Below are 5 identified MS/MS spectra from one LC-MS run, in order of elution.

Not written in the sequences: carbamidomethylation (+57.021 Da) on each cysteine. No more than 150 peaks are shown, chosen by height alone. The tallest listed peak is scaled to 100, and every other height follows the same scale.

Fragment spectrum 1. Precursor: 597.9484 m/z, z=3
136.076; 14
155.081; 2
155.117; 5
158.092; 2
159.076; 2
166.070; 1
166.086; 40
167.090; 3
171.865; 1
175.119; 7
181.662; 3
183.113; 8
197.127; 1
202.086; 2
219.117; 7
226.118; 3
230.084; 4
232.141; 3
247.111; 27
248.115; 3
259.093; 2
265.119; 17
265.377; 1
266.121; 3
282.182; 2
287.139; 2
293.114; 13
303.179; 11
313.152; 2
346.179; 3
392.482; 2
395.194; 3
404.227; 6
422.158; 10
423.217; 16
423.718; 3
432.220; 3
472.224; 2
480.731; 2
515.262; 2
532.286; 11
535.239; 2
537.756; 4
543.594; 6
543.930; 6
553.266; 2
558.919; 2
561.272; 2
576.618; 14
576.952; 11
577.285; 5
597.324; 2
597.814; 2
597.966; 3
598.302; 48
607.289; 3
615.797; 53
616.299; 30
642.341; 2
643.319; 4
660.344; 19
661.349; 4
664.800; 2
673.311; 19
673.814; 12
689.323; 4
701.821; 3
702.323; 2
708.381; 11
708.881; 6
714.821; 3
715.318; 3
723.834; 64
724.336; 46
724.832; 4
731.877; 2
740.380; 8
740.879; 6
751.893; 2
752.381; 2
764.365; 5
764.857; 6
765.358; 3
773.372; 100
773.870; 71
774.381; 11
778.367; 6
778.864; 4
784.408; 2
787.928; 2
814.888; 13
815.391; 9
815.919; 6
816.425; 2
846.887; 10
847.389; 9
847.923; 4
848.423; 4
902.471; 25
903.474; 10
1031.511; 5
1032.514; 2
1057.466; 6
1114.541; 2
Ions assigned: y1+ 175.12, y2+ 232.14, y3+ 303.18, y4+ 432.22, y6+ 689.32, y7++ 423.22, y8++ 480.73, y9++ 537.76, y11++ 615.80, y12++ 673.31, y13++ 723.83, y14++ 773.37, y15++ 846.89, b2+ 247.11, b3+ 346.18, y1-NH3+ 158.09, y9-NH3+ 1057.47, y12-NH3++ 664.80, y14-H2O++ 764.37, y14-NH3++ 764.86, y15-CH4SO++ 814.89, b2-CH4SO+ 183.11, b3-CH4SO+ 282.18, b11-H2O++ 607.29, a2+ 219.12, p-CH4SO+++ 576.62, internal EE 259.09, b2+ iso1 248.12, y7++ iso1 423.72, p-CH4SO+++ iso1 576.95, p-CH4SO+++ iso2 577.29, y11++ iso1 616.30, y12++ iso1 673.81, y13++ iso1 724.34, y13++ iso2 724.83, y14-NH3++ iso1 765.36, y14++ iso1 773.87, y15-CH4SO++ iso1 815.39, y15++ iso1 847.39
Best match: VM(+15.99)VTDGVNDRQEEAGR
Conf.: high
Precursor neutral mass: 1790.823 Da
Likely interfering peptide: YEELQQTAGR (2+, m/z 597.79): b2+ 293.11, y4+ 404.23, b3+ 422.16, y5+ 532.29, b4+ 535.24, y6+ 660.34, y8+ 902.47, y9+ 1031.51

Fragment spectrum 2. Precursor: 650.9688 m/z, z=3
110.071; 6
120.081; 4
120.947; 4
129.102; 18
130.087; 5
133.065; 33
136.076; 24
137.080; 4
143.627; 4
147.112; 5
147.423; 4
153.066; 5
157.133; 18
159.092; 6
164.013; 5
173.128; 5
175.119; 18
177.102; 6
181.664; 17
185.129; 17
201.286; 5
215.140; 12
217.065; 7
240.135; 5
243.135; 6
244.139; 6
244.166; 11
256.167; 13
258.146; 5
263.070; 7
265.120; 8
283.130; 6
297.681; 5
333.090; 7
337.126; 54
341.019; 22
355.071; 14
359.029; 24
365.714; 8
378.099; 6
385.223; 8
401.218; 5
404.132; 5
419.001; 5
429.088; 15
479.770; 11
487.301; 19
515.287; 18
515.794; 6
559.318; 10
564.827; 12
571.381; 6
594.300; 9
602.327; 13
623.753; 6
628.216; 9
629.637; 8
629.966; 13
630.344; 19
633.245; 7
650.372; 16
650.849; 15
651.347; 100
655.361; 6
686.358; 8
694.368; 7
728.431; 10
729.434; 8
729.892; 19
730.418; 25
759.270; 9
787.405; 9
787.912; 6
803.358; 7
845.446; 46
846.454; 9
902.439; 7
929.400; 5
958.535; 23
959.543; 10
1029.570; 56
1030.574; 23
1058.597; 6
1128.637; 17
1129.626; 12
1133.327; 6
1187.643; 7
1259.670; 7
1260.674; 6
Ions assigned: y1+ 175.12, y4+ 487.30, y5+ 602.33, y6+ 730.42, y6++ 365.71, y7+ 845.45, y8+ 958.54, y8++ 479.77, y9+ 1029.57, y9++ 515.29, y10+ 1128.64, y10++ 564.83, y11+ 1259.67, y11++ 630.34, y12++ 694.37, y13++ 729.89, y14++ 787.41, y16++ 902.44, b2+ 263.07, b3+ 378.10, p-CH4SO+++ 629.64, y9++ iso1 515.79, p-CH4SO+++ iso1 629.97, y14++ iso1 787.91, y7+ iso1 846.45, y8+ iso1 959.54, y9+ iso1 1030.57, y11+ iso1 1260.67
Best match: M(+15.99)DDDAQMVAIDKDQLAR
Conf.: high
Precursor neutral mass: 1949.885 Da

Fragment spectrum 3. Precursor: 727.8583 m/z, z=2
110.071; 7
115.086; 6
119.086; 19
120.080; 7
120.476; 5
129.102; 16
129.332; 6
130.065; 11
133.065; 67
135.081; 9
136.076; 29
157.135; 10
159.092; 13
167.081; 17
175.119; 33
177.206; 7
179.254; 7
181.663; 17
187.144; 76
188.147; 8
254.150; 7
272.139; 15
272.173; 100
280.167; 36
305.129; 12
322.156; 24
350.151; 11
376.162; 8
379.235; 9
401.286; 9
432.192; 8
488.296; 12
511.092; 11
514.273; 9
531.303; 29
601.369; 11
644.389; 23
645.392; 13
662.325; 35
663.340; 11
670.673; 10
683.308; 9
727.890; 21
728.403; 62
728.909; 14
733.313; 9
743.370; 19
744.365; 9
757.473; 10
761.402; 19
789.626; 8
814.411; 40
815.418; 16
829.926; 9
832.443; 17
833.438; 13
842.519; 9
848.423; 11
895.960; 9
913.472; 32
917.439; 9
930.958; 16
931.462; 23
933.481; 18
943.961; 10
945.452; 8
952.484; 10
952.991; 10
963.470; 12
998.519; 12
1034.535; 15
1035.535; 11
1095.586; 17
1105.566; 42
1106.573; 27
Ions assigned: y1+ 175.12, y6+ 662.33, y7+ 761.40, y8+ 832.44, y9+ 933.48, y10+ 1034.54, y11+ 1105.57, b2+ 350.15, y8-H2O+ 814.41, a2+ 322.16, Imm-Y 136.08, Imm-W 159.09, y8-H2O+ iso1 815.42, y10+ iso1 1035.54, y11+ iso1 1106.57
Best match: WYATTAVGTPTMR
Conf.: high
Precursor neutral mass: 1453.702 Da

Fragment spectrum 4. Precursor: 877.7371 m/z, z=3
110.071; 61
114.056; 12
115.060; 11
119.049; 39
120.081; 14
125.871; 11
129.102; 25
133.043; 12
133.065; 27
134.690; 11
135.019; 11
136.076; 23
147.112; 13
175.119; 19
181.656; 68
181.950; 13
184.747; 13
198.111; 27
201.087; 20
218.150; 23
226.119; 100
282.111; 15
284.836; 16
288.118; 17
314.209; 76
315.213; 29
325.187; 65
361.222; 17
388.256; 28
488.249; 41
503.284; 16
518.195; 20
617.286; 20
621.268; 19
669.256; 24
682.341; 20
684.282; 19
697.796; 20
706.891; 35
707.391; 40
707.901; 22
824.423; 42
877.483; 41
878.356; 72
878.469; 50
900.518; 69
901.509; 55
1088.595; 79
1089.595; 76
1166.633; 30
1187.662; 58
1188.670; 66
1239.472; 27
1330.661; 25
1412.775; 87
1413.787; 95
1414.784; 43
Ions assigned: y1+ 147.11, y2+ 218.15, y4+ 388.26, y5+ 503.28, y8+ 824.42, b2+ 201.09, b3+ 288.12, b6+ 669.26, b12++ 697.80, y1-H2O+ 129.10, y3-NH3+ 314.21, b11-H2O+ 1239.47, Imm-H 110.07, Imm-Y 136.08, y3-NH3+ iso1 315.21
Best match: AESEHDWVESSHASAALSYADGLAK
Conf.: fairly high
Precursor neutral mass: 2630.189 Da

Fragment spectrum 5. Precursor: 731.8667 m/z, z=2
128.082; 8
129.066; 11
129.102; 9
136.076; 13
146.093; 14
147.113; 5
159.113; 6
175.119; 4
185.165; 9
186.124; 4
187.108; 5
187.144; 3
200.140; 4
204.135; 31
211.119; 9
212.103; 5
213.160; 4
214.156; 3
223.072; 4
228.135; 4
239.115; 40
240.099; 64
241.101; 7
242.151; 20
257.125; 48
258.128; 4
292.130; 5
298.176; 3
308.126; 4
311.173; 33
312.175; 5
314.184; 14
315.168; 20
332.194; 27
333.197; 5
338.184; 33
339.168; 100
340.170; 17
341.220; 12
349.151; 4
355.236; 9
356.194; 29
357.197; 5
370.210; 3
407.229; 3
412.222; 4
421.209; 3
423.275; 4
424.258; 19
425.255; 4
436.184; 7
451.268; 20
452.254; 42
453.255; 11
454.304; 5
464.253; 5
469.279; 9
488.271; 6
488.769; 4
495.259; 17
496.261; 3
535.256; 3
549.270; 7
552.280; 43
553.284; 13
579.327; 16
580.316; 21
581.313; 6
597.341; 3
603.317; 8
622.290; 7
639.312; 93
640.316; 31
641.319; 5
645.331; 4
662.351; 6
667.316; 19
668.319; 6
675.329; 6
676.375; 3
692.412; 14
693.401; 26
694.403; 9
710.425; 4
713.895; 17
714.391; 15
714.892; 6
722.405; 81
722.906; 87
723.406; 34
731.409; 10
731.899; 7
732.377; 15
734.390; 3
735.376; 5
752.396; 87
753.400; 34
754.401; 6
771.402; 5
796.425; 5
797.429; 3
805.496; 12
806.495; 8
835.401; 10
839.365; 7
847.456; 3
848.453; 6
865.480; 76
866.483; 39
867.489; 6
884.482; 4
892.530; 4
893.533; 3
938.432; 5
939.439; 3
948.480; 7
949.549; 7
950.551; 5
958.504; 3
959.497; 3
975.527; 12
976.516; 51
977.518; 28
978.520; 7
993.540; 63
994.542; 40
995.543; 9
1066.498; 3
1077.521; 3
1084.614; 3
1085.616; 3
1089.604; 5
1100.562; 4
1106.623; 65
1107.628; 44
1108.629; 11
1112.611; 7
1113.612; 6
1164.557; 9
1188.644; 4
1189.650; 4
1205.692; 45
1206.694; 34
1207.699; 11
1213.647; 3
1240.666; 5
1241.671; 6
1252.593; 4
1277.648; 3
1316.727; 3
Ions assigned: y1+ 147.11, y5+ 667.32, y7+ 839.37, y8+ 938.43, y9+ 1066.50, y11+ 1252.59, y12++ 675.33, b3+ 298.18, b8+ 796.43, y1-H2O+ 129.10, y5-CH4SO+ 603.32, y5+ iso1 668.32, b8+ iso1 797.43, y8+ iso1 939.44
Best match: LPSVQVGDPFM(+15.99)EK
Conf.: fairly high
Precursor neutral mass: 1461.719 Da
Likely interfering peptide: QQVIQLLSGYQGK (2+, m/z 731.41): y2+ 204.14, b2+ 257.13, y3+ 332.19, b3+ 356.19, b4+ 469.28, y4+ 495.26, y5+ 552.28, b5+ 597.34, y6+ 639.31, b6+ 710.43, y7+ 752.40, y8+ 865.48, y9+ 993.54, y10+ 1106.62, y11+ 1205.69

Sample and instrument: The sample was prepared from Mycobacterium tuberculosis H37Rv. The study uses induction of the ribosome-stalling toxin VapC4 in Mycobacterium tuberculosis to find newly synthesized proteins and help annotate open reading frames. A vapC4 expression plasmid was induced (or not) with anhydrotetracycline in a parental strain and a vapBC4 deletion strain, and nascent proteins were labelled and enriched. Proteolysis: trypsin. Instrument = Orbitrap Eclipse.